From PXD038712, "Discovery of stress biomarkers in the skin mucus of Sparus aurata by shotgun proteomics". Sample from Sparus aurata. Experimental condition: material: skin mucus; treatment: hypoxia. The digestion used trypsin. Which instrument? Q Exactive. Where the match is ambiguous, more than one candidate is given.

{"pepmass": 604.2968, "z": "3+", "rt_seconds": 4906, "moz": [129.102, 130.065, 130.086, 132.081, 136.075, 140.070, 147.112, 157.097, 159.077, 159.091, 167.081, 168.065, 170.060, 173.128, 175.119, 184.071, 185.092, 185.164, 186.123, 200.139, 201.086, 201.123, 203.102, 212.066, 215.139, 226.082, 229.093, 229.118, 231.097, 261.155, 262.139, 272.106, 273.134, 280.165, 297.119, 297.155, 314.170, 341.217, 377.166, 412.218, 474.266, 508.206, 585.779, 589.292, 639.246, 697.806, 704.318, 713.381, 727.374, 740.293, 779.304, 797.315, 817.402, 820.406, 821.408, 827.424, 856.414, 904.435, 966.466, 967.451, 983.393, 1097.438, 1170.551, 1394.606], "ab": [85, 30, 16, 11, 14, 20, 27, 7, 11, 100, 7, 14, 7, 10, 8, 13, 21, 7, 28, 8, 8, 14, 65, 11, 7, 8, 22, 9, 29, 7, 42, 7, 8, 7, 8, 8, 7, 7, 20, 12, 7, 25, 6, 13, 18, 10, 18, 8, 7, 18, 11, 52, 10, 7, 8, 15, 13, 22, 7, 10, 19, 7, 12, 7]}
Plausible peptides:
  NNIEAVWQEESHLNK | 90%
Modified residues: none
Elemental formula: C78H119N23O27
Intensity explained: 31%
Order not fixed by the main ion series: I3-V6, W7-Q8, E10-L13
Peak labels:
147.112,y1
261.155,y2
727.374,y6
856.414,y7
1170.551,y9
585.779,y9²⁺
229.093,b2
129.102,y1-H2O
130.086,y1-NH3
966.466,y8-H2O
967.451,y8-NH3
212.066,b2-NH3
314.170,internal IEA
159.091,W immonium
Probably mixed in: TEGKPSINWGTMMDDK (3+), giving b2 231.097, y2 262.139, y3 377.166, y4 508.206, y5 639.246, b7 713.381, y6 740.293, y7 797.315, b8 827.424, y8 983.393, y9 1097.438, y12 1394.606